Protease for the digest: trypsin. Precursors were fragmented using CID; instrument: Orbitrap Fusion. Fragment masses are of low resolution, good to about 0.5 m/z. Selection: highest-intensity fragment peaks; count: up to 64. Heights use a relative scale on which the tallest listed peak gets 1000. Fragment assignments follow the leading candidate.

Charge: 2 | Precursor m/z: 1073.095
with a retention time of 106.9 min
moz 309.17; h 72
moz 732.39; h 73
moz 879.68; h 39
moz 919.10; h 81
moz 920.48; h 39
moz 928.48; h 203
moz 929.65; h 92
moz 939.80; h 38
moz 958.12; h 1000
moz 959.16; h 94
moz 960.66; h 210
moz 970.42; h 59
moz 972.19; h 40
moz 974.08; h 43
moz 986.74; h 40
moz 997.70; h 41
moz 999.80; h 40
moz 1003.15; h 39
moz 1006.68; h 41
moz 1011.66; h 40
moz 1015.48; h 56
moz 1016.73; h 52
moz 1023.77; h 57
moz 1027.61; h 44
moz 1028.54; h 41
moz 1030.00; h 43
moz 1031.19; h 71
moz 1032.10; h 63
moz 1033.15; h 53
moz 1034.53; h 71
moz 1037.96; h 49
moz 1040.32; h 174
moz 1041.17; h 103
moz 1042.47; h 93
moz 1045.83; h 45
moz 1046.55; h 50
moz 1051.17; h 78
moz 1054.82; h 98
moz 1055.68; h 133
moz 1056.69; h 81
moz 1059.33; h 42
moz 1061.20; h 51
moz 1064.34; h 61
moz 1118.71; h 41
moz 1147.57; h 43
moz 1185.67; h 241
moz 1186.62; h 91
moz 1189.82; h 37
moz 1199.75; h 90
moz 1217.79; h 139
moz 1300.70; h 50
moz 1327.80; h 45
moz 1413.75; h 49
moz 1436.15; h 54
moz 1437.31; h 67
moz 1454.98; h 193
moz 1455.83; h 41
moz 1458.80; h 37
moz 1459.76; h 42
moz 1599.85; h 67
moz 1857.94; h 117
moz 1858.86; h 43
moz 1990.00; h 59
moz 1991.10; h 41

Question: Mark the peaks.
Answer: 732.39 is b4, 928.48 is y8, 929.65 is y8+i, 960.66 is b6, 1016.73 is y16²⁺, 1027.61 is y9, 1064.34 is p-H2O²⁺, 1118.71 is b8, 1185.67 is y11, 1186.62 is y11+i, 1189.82 is a9, 1199.75 is b9-H2O, 1217.79 is b9, 1300.70 is y12, 1413.75 is y13, 1599.85 is y15, 1857.94 is b15, 1858.86 is b15+i

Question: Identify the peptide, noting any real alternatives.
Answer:
1) LK[TMTpro]GEIDASVPELEGDLR	99%

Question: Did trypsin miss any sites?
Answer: 1 altogether: after K2.

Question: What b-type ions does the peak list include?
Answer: b4, b6, b8, b9 and b15.

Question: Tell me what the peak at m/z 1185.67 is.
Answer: You are looking at y11 at m/z 1185.67, which corresponds to the last 11 residues (ASVPELEGDLR), charge 1+.